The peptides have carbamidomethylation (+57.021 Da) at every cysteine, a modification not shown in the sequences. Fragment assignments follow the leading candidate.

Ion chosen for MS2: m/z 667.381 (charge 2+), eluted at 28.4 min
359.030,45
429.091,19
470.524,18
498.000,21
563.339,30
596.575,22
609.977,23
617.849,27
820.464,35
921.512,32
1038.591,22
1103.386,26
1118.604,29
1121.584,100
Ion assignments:
y4: 563.34
y6: 820.46
y7: 921.51
y9: 1121.58
y10²⁺: 617.85
Peptide: VLEATEKFIQR (very strong, 99%)
PTMs: none; Elemental formula: C60H100N16O18; Calculated monoisotopic mass: 1332.7402 Da; Intensity explained: 50%; Cleavages seen: 5 of 10; Residues the ladder does not order: E3-A4, E6-K7, F8-R11

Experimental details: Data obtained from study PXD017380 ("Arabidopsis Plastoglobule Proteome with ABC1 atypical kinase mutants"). Sample organism: Arabidopsis thaliana. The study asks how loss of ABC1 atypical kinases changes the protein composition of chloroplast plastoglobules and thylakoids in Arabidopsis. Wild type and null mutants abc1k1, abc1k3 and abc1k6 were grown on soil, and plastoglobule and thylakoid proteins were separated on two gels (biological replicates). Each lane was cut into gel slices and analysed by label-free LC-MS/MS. Recorded for this sample: strain: Col-0; time: 2.5 weeks growth; medium: soil, 16 hour photoperiod. Enzyme used for proteolysis: trypsin. Spectrometer: Q Exactive.